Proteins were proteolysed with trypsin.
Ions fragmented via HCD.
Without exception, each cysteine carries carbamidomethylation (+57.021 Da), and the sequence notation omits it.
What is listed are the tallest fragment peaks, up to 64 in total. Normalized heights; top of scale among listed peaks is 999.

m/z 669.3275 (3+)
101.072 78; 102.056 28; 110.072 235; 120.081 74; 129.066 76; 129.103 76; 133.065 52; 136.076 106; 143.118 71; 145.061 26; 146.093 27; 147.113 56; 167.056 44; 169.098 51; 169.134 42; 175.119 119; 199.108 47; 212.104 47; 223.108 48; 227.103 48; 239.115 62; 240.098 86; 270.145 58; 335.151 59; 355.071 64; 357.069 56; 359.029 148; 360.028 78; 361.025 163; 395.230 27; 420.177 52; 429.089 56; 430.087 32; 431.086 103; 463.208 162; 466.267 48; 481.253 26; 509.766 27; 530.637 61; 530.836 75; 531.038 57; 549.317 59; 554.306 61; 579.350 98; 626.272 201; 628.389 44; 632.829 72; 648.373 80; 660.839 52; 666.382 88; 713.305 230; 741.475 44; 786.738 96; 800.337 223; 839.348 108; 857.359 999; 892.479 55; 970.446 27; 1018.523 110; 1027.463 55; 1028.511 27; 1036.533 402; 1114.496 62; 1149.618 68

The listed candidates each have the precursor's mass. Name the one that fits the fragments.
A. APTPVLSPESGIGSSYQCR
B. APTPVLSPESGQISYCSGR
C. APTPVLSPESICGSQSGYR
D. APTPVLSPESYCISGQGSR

Best fit: A
Matched ions (b and y): 18 for A, 11 for B, 9 for C and 9 for D.

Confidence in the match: very strong, 99%
What each peak is: 101.072 [Q immonium] | 102.056 [E immonium] | 136.076 [Y immonium] | 145.061 [int SG] | 169.098 [b2] | 175.119 [y1] | 199.108 [int PT] | 227.103 [int PE] | 270.145 [b3] | 335.151 [y2] | 395.230 [int PTPV] | 420.177 [y7-H2O²⁺] | 463.208 [y3] | 466.267 [b5] | 579.350 [b6] | 626.272 [y4] | 648.373 [b7-H2O] | 666.382 [b7] | 713.305 [y5] | 800.337 [y6] | 839.348 [y7-H2O] | 857.359 [y7] | 892.479 [b9] | 970.446 [y8] | 1018.523 [b11-H2O] | 1027.463 [y9] | 1036.533 [b11] | 1114.496 [y10] | 1149.618 [b12]